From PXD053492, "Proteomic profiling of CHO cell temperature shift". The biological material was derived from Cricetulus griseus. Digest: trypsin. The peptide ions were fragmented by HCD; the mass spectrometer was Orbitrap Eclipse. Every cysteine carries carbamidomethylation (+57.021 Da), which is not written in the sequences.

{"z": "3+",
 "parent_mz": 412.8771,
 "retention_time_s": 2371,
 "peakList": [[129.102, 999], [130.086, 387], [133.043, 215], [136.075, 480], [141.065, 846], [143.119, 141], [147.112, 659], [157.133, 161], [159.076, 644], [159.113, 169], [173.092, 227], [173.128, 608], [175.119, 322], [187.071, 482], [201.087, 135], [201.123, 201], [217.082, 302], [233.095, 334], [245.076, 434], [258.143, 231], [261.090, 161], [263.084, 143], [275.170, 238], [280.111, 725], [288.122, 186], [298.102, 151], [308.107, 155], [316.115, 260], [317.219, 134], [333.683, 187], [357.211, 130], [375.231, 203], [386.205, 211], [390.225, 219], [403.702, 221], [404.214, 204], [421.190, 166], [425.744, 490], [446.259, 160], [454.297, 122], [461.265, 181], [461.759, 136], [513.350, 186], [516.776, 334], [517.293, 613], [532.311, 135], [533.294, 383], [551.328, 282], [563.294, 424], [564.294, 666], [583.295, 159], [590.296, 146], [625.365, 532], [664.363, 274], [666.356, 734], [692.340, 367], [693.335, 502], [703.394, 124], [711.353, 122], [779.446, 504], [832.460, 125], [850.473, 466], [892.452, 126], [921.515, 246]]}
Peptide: ADEAALDHPGLK
Match confidence: secure, 99%
Lower-ranked matches: -
PTMs: none | Molecular formula: C53H85N15O19 | Calculated monoisotopic mass: 1235.6146 Da | Mass error: -4.2 ppm | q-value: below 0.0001 | Protein's organism: Cricetulus griseus | Precursor neutral mass: 1235.609 Da | Residues the ladder does not order: H8-P9, G10-L11
Fragment annotation: 129.102: y1-H2O+; 130.086: y1-NH3+; 147.112: y1+; 159.076: a2+; 159.113: y3++; 187.071: b2+; 288.122: a3+; 298.102: b3-H2O+; 316.115: b3+; 317.219: y3+; 333.683: y6++; 390.225: y7++; 425.744: y8++; 461.265: y9++; 516.776: y10-H2O++; 551.328: y5+; 583.295: y11++; 666.356: y6+; 779.446: y7+; 832.460: y8-H2O+; 850.473: y8+; 921.515: y9+